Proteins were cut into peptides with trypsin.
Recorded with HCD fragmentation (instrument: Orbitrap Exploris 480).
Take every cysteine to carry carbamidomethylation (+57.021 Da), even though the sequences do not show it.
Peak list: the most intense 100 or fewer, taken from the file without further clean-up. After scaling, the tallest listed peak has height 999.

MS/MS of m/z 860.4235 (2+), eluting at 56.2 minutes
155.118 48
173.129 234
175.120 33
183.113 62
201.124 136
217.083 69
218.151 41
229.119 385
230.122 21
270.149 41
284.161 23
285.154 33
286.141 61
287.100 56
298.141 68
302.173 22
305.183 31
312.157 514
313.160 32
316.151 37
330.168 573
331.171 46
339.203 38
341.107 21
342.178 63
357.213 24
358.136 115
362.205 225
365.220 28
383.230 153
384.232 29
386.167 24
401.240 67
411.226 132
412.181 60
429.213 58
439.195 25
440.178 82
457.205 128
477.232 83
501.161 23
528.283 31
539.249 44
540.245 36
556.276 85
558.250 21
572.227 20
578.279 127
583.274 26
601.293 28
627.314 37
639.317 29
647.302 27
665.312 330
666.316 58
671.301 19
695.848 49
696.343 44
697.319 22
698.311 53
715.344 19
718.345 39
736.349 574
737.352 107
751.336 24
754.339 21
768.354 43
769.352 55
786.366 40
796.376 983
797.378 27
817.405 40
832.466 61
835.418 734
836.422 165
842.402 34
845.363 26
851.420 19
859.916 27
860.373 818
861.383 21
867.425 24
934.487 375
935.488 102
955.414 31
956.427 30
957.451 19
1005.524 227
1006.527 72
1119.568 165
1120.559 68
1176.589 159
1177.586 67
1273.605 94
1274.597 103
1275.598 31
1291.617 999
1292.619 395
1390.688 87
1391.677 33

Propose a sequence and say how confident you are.
LDTVN(deam)GNAVVASTDGSAK 0.99

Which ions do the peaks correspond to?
{"201.124": "a2", "217.083": "int DT", "218.151": "y2", "229.119": "b2", "230.122": "b2 isotope", "287.100": "int N(deam)GN", "298.141": "int DTV-H2O", "302.173": "a3", "305.183": "y3", "312.157": "b3-H2O", "313.160": "b3-H2O isotope", "316.151": "int DTV", "330.168": "b3", "331.171": "b3 isotope", "342.178": "int GNAV", "357.213": "int VVAS", "358.136": "int N(deam)GNA", "362.205": "y4", "386.167": "int VN(deam)GN", "411.226": "b4-H2O", "477.232": "y5", "578.279": "y6", "583.274": "b6-H2O", "647.302": "y7-H2O", "665.312": "y7", "666.316": "y7 isotope", "695.848": "y15++", "697.319": "b7-H2O", "718.345": "y8-H2O", "736.349": "y8", "737.352": "y8 isotope", "768.354": "b8-H2O", "786.366": "b8", "817.405": "y9-H2O", "835.418": "y9", "836.422": "y9 isotope", "851.420": "precursor-H2O++", "867.425": "b9-H2O", "934.487": "y10", "935.488": "y10 isotope", "1005.524": "y11", "1006.527": "y11 isotope", "1119.568": "y12", "1176.589": "y13", "1177.586": "y13 isotope", "1273.605": "y14-H2O", "1274.597": "y14-NH3", "1275.598": "y14-NH3 isotope", "1291.617": "y14", "1292.619": "y14 isotope", "1390.688": "y15"}

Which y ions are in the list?
y2, y3, y4, y5, y6, y7, y8, y9, y10, y11, y12, y13, y14 and y15.

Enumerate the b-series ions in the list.
b2, b3 and b8.